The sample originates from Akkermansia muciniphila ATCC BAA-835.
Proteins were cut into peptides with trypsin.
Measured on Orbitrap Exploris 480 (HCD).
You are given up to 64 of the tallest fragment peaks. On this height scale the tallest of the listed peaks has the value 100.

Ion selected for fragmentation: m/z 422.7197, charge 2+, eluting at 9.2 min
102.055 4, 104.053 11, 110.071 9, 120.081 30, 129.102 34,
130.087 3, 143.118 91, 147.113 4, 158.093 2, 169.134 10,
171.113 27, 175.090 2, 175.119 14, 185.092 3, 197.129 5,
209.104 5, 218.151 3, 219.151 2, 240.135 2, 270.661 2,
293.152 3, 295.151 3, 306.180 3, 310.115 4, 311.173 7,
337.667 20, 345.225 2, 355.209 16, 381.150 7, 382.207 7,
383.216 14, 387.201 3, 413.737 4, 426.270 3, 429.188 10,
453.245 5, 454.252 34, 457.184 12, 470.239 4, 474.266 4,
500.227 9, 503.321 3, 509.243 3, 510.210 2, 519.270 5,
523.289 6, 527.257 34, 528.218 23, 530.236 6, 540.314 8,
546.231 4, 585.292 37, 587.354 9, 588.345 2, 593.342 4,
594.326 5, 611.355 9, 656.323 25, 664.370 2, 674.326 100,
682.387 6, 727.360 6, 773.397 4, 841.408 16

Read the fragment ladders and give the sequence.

The precursor has m/z 422.7197 and charge 2+, which gives a neutral mass of 843.425 Da.

The y series goes from the C-terminus, and its starting value is water plus a proton (19.018):
y1 147.113: +128.095 = K
y2 218.151: +71.038 = A
y3 355.209: +137.058 = H
y4 470.239: +115.030 = D
y5 527.257: +57.018 = G
y6 674.326: +147.069 = F
y7 773.397: +99.071 = V
The whole peptide (MH+) lies 71.04 above the last y ion, matching A

The matching peptide is AVFGDHAK; 843.424 Da is its calculated mass.

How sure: confident, 99%
Fragment assignments:
y6+: 674.326
a2+: 143.118
y1-H2O+: 129.102
y5+: 527.257
immonium F: 120.081
b2+: 171.113
y6-H2O+: 656.323
y6++: 337.667
y3+: 355.209
int. FGDH: 457.184
immonium H: 110.071
int. GDHA: 381.150
int. HA: 209.104
int. GDH: 310.115
y7+: 773.397
y1+: 147.113
y4+: 470.239
y5-H2O+: 509.243
y7++: 387.201
y2+: 218.151
y1-NH3+: 130.087
Apparently also in the isolation window: KTPVNAAMAAHR [z=3] - y1+ 175.119, y3+ 383.216, b4+ 426.270, y4+ 454.252, b5+ 540.314, y5+ 585.292, b6+ 611.355, b7+ 682.387, y8+ 841.408